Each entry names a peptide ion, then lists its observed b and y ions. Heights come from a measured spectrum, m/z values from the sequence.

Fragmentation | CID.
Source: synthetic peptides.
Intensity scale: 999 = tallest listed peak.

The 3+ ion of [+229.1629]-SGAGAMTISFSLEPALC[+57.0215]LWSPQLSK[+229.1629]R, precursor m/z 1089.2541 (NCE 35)
m/z 374.22: 21 (b(2)); m/z 430.78: 11 (y(5)²⁺); m/z 445.26: 42 (b(3)); m/z 479.31: 42 (y(6)²⁺); m/z 502.28: 64 (b(4)); m/z 522.82: 106 (y(7)²⁺); m/z 532.38: 32 (y(2)); m/z 573.32: 202 (b(5)); m/z 615.86: 53 (y(8)²⁺); m/z 619.41: 42 (y(3));
m/z 672.40: 53 (y(9)²⁺); m/z 704.36: 170 (b(6)); m/z 732.49: 42 (y(4)); m/z 752.42: 117 (y(10)²⁺); m/z 805.41: 170 (b(7)); m/z 808.96: 138 (y(11)²⁺); m/z 844.48: 21 (y(12)²⁺); m/z 860.55: 42 (y(5)); m/z 893.01: 999 (y(13)²⁺); m/z 918.49: 308 (b(8));
m/z 957.60: 542 (y(6)); m/z 1005.52: 159 (b(9)); m/z 1014.07: 74 (y(15)²⁺); m/z 1044.64: 510 (y(7)); m/z 1057.59: 680 (y(16)²⁺); m/z 1131.12: 74 (y(17)²⁺); m/z 1152.59: 74 (b(10)); m/z 1174.64: 234 (y(18)²⁺); m/z 1230.72: 319 (y(8)); m/z 1239.62: 170 (b(11));
m/z 1281.70: 213 (y(20)²⁺); m/z 1343.80: 181 (y(9)); m/z 1347.22: 128 (y(21)²⁺); m/z 1352.71: 170 (b(12)); m/z 1382.74: 74 (y(22)²⁺); m/z 1411.25: 106 (y(23)²⁺); m/z 1446.77: 42 (y(24)²⁺); m/z 1481.75: 744 (b(13)); m/z 1503.83: 191 (y(10)); m/z 1546.32: 159 (b(25)²⁺);
m/z 1616.91: 53 (y(11)); m/z 1649.84: 64 (b(15)); m/z 1687.95: 53 (y(12)); m/z 1762.92: 32 (b(16)); m/z 1785.00: 404 (y(13)); m/z 1914.05: 64 (y(14)); m/z 1922.96: 11 (b(17))

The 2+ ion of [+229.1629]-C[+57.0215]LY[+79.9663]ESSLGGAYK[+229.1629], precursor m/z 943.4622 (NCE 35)
m/z 376.28: 949 (y(1)); m/z 390.20: 460 (b(1)); m/z 503.28: 220 (b(2)); m/z 506.29: 20 (y(8)²⁺); m/z 539.34: 699 (y(2)); m/z 570.81: 50 (y(9)²⁺); m/z 610.38: 260 (y(3)); m/z 667.40: 549 (y(4)); m/z 724.42: 999 (y(5)); m/z 746.31: 310 (b(3));
m/z 748.87: 80 (y(11)²⁺); m/z 837.50: 290 (y(6)); m/z 875.36: 559 (b(4)); m/z 924.54: 460 (y(7)); m/z 962.39: 70 (b(5)); m/z 1011.57: 679 (y(8)); m/z 1049.42: 120 (b(6)); m/z 1140.61: 290 (y(9)); m/z 1162.51: 200 (b(7)); m/z 1219.53: 220 (b(8));
m/z 1276.55: 270 (b(9)); m/z 1347.59: 350 (b(10)); m/z 1383.64: 300 (y(10)); m/z 1496.72: 280 (y(11)); m/z 1510.65: 460 (b(11))

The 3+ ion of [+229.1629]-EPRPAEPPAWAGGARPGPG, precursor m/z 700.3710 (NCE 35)
m/z 230.11: 60 (y(3)); m/z 306.69: 50 (b(3)²⁺); m/z 327.17: 60 (y(4)); m/z 334.68: 10 (y(8)²⁺); m/z 355.21: 20 (b(4)²⁺); m/z 359.21: 280 (b(1)); m/z 390.73: 80 (b(5)²⁺); m/z 455.25: 589 (b(6)²⁺); m/z 456.27: 350 (b(2)); m/z 483.27: 20 (y(5));
m/z 503.78: 90 (b(7)²⁺); m/z 547.28: 20 (y(12)²⁺); m/z 552.31: 130 (b(8)²⁺); m/z 554.30: 20 (y(6)); m/z 587.82: 250 (b(9)²⁺); m/z 595.81: 290 (y(13)²⁺); m/z 611.33: 60 (y(7)); m/z 612.37: 50 (b(3)); m/z 660.33: 10 (y(14)²⁺); m/z 668.35: 500 (y(8));
m/z 680.86: 340 (b(10)²⁺); m/z 716.38: 190 (b(11)²⁺); m/z 739.38: 300 (y(9)); m/z 744.89: 90 (b(12)²⁺); m/z 773.40: 60 (b(13)²⁺); m/z 780.46: 20 (b(5)); m/z 808.92: 100 (b(14)²⁺); m/z 822.42: 10 (y(17)²⁺); m/z 870.95: 999 (y(18)²⁺); m/z 886.97: 80 (b(15)²⁺);
m/z 909.50: 140 (b(6)); m/z 925.46: 150 (y(10)); m/z 935.50: 30 (b(16)²⁺); m/z 964.01: 30 (b(17)²⁺); m/z 996.50: 50 (y(11)); m/z 1093.55: 70 (y(12)); m/z 1174.64: 70 (b(9)); m/z 1190.61: 460 (y(13)); m/z 1487.74: 30 (y(16)); m/z 1488.78: 20 (b(12))

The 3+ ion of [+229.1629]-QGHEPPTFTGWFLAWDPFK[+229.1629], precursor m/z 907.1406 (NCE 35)
m/z 376.28: 90 (y(1)); m/z 523.34: 20 (y(2)); m/z 552.31: 40 (b(3)); m/z 553.32: 10 (y(7)²⁺); m/z 612.81: 10 (b(9)²⁺); m/z 620.40: 779 (y(3)); m/z 641.32: 40 (b(10)²⁺); m/z 681.35: 200 (b(4)); m/z 719.89: 20 (y(9)²⁺); m/z 734.36: 220 (b(11)²⁺);
m/z 735.42: 370 (y(4)); m/z 748.40: 10 (y(10)²⁺); m/z 778.40: 20 (b(5)); m/z 798.92: 30 (y(11)²⁺); m/z 807.90: 230 (b(12)²⁺); m/z 864.44: 470 (b(13)²⁺); m/z 872.46: 20 (y(12)²⁺); m/z 875.46: 150 (b(6)); m/z 921.50: 250 (y(5)); m/z 922.98: 120 (y(13)²⁺);
m/z 971.51: 50 (y(14)²⁺); m/z 976.50: 10 (b(7)); m/z 992.54: 290 (y(6)); m/z 1020.04: 30 (y(15)²⁺); m/z 1050.51: 999 (b(16)²⁺); m/z 1084.56: 20 (y(16)²⁺); m/z 1099.04: 10 (b(17)²⁺); m/z 1105.62: 80 (y(7)); m/z 1123.57: 30 (b(8)); m/z 1172.57: 50 (b(18)²⁺);
m/z 1224.62: 20 (b(9)); m/z 1252.69: 40 (y(8)); m/z 1281.64: 40 (b(10)); m/z 1438.77: 20 (y(9)); m/z 1467.72: 20 (b(11))

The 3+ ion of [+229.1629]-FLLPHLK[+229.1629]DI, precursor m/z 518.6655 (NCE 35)
m/z 377.24: 24 (b(1)); m/z 419.26: 809 (b(5)²⁺); m/z 427.77: 71 (y(5)²⁺); m/z 476.29: 476 (y(6)²⁺); m/z 490.32: 238 (b(2)); m/z 603.41: 999 (b(3)); m/z 604.39: 951 (y(3)); m/z 700.46: 214 (b(4)); m/z 717.47: 642 (y(4)); m/z 837.52: 48 (b(5));
m/z 854.53: 119 (y(5)); m/z 951.58: 48 (y(6))

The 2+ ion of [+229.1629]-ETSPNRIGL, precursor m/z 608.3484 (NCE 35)
m/z 189.12: 30 (y(2)); m/z 302.21: 30 (y(3)); m/z 335.21: 30 (y(6)²⁺); m/z 359.21: 509 (b(1)); m/z 378.72: 20 (y(7)²⁺); m/z 429.25: 10 (y(8)²⁺); m/z 457.75: 939 (b(6)²⁺); m/z 458.31: 619 (y(4)); m/z 460.26: 280 (b(2)); m/z 514.29: 210 (b(7)²⁺);
m/z 542.80: 539 (b(8)²⁺); m/z 547.29: 999 (b(3)); m/z 572.35: 30 (y(5)); m/z 644.35: 20 (b(4)); m/z 669.40: 330 (y(6)); m/z 756.44: 330 (y(7)); m/z 758.39: 230 (b(5)); m/z 857.48: 759 (y(8))

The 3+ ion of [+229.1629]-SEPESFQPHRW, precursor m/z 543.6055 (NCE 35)
m/z 205.10: 20 (y(1)); m/z 249.63: 20 (y(3)²⁺); m/z 298.16: 190 (y(4)²⁺); m/z 361.20: 120 (y(2)); m/z 362.19: 40 (y(5)²⁺); m/z 435.72: 70 (y(6)²⁺); m/z 446.24: 190 (b(2)); m/z 479.24: 220 (y(7)²⁺); m/z 498.26: 80 (y(3)); m/z 592.29: 70 (y(9)²⁺);
m/z 595.31: 999 (y(4)); m/z 634.81: 130 (b(9)²⁺); m/z 672.34: 330 (b(4)); m/z 712.86: 160 (b(10)²⁺); m/z 723.37: 140 (y(5)); m/z 759.37: 310 (b(5)); m/z 870.44: 20 (y(6)); m/z 906.44: 120 (b(6)); m/z 957.47: 20 (y(7)); m/z 1034.50: 90 (b(7))